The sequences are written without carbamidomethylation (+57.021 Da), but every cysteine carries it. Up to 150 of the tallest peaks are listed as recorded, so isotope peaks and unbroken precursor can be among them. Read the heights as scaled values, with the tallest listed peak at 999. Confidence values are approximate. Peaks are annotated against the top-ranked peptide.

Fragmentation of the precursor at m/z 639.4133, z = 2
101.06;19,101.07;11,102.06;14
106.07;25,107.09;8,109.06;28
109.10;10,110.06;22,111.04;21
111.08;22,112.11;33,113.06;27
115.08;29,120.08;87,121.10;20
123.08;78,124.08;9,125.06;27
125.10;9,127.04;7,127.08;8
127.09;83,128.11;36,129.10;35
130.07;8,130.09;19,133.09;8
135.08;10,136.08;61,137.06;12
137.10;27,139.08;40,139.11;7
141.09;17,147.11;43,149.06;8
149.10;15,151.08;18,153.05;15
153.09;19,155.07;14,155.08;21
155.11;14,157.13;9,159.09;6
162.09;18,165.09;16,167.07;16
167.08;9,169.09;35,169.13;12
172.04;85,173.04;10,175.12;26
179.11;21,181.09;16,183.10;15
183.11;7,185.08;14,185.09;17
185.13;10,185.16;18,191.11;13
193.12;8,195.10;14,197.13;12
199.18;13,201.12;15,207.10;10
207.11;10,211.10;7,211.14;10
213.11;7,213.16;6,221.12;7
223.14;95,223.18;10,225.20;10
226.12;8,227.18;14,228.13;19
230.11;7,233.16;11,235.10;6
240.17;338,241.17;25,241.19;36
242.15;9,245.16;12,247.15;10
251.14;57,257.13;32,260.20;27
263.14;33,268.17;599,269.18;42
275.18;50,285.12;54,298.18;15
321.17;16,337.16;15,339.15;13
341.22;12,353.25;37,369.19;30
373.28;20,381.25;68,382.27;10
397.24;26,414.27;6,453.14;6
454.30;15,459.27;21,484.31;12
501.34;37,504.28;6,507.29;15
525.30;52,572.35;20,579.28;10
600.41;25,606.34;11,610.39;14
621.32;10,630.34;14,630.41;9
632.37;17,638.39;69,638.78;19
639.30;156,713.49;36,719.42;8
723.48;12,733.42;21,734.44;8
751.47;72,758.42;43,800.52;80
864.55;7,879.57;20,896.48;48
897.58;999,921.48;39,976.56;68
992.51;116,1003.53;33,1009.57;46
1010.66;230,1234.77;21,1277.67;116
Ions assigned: [(147.11, "y1 +K"), (260.20, "y2 +L"), (373.28, "y3 +L"), (501.34, "y4 +Q"), (600.41, "y5 +V"), (713.49, "y6 +L"), (800.52, "y7 +S"), (897.58, "y8 +P"), (1010.66, "y9 +L"), (155.08, "b1 +[Delta:H(2)C(2)]-Q"), (268.17, "b2 +L"), (381.25, "b3 +L"), (129.10, "y1-18"), (130.09, "y1-17"), (484.31, "y4-17"), (879.57, "y8-18"), (251.14, "b2-17"), (127.09, "a1"), (240.17, "a2"), (353.25, "a3"), (630.41, "parent-18^2"), (167.08, "internal PS-18"), (183.11, "internal SL-18"), (185.09, "internal PS"), (185.16, "internal LV-28"), (199.18, "internal LL-28"), (201.12, "internal SL"), (211.14, "internal LP"), (213.16, "internal LV"), (227.18, "internal LL"), (228.13, "internal VQ"), (242.15, "internal QL"), (298.18, "internal LPS"), (341.22, "internal LVQ"), (397.24, "internal PSLV"), (454.30, "internal LVQL"), (525.30, "internal PSLVQ"), (638.39, "internal PSLVQL"), (101.07, "imm(Q)"), (241.17, "a2+i")]
Candidate sequences:
* [Delta:H(2)C(2)]-QLLPSLVQLLK [0.90]
PTMs: an acetaldehyde adduct on the N-terminus | Theoretical neutral mass: 1276.8119 Da | Intensity explained: 54% | Residues whose order the peaks leave open: none

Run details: The sample was taken from Nicotiana benthamiana. The study isolates plant Cajal bodies from Nicotiana benthamiana leaves by fluorescence-activated nuclei and particle sorting of coilin-GFP-labelled particles and profiles them by label-free proteomics against nuclear input and negative-control samples. TurboID proximity labelling with Cajal body proteins as baits, against free TurboID, complements the isolated proteome. The deposited runs are search-engine peak list partitions, each pooling spectra from all samples of one experiment. Conditions of this sample: material: leaf nuclear fractions and isolated Cajal bodies; extract: fluorescence-activated sorted nuclei and particles, crosslink reversed; method: label-free, Orbitrap Exploris 480, top20 HCD; pooled peak list. Cleaved with trypsin. The software merged each recognised isotope cluster into one peak at charge 1.